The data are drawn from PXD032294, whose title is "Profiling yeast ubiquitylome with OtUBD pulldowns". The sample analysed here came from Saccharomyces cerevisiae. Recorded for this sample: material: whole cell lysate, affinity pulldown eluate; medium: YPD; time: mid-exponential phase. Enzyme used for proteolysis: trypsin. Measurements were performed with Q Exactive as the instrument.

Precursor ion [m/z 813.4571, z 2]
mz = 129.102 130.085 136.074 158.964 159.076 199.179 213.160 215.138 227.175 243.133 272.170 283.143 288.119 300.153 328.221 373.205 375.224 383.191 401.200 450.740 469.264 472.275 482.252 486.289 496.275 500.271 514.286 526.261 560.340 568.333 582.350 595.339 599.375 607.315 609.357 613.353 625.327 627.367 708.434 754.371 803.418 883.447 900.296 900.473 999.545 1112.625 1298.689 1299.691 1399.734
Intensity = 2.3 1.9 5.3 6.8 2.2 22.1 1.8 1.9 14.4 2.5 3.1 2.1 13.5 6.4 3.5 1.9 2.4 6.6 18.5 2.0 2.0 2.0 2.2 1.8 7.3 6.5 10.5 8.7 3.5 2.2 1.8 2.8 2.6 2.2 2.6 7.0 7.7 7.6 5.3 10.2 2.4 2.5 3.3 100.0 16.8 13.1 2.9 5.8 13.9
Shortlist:
1. LLTGELVPNEGKVEK | 0.99
Chemical formula: C72H124N18O24
Matched intensity: 82%
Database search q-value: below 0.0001
Protein: [NU+] prion formation protein 1 (NEW1, Q08972)
Observed mass: 1624.900 Da
Stretches of unproven order: G4-E5, N9-E10, G11-K12, V13-K15
Peak labels: y(1)-H2O 129.102, y(1)-NH3 130.085, int(TG) 159.076, a(2) 199.179, int(LV) 213.160, int(LT) 215.138, b(2) 227.175, int(EL) 243.133, int(TGE) 288.119, int(GEL) 300.153, b(3) 328.221, y(3) 375.224, int(LTGE) 401.200, y(8)(2+) 450.740, y(4)-NH3 486.289, b(5)-H2O 496.275, y(9)(2+) 500.271, b(5) 514.286, int(PNEGK) 526.261, y(5) 560.340, a(6) 599.375, b(6)-H2O 609.357, int(PNEGKV) 625.327, b(6) 627.367, b(7)-H2O 708.434, y(7) 803.418, y(8)-NH3 883.447, y(8) 900.473, y(9) 999.545, y(10) 1112.625, y(12) 1298.689, y(13) 1399.734